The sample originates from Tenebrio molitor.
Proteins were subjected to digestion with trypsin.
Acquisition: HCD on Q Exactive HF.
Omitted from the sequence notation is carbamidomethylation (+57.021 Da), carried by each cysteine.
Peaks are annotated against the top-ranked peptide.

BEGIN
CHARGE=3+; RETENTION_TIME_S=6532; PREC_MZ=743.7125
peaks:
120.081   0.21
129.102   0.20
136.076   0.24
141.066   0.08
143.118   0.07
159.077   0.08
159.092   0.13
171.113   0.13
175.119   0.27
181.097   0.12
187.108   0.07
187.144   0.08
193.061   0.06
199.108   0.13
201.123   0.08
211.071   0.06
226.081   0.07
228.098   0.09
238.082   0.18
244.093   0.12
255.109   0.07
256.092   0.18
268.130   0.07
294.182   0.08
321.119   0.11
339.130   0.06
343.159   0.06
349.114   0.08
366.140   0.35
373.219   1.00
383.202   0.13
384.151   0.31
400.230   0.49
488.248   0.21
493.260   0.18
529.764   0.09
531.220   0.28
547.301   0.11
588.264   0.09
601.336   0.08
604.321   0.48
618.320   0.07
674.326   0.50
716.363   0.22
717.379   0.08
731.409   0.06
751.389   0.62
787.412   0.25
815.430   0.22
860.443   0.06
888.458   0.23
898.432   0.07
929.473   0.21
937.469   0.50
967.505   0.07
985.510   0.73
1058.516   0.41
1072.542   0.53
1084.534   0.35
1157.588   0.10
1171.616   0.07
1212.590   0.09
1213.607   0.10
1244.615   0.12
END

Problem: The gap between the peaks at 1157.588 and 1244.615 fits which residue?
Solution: Difference 87.027, in line with serine (S) (residue mass 87.032).

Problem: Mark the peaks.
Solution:
m/z 175.119: y1 +R
m/z 373.219: y3 +PT
m/z 674.326: y5 +WD
m/z 787.412: y6 +I
m/z 888.458: y7 +T
m/z 985.510: y8 +P
m/z 493.260: y8^2+
m/z 1072.542: y9 +S
m/z 1171.616: y10 +V
m/z 488.248: b4
m/z 601.336: b5 +L
m/z 716.363: b6 +D
m/z 815.430: b7 +V
m/z 929.473: b8 +N
m/z 1058.516: b9 +E
m/z 529.764: b9^2+
m/z 1157.588: b10 +V
m/z 1244.615: b11 +S
m/z 967.505: y8-18
m/z 171.113: int. PT-28
m/z 181.097: int. PT-18
m/z 187.108: int. VS
m/z 199.108: int. PT
m/z 226.081: int. NE-18
m/z 244.093: int. NE
m/z 343.159: int. VNE
m/z 588.264: int. PDFLD
m/z 120.081: immonium F
m/z 159.092: immonium W

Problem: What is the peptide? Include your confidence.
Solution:
  KPDFLDVNEVSPTIWDPTR 99%

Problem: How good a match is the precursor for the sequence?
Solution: The m/z should be 743.7111 in theory, so the error is +1.9 ppm.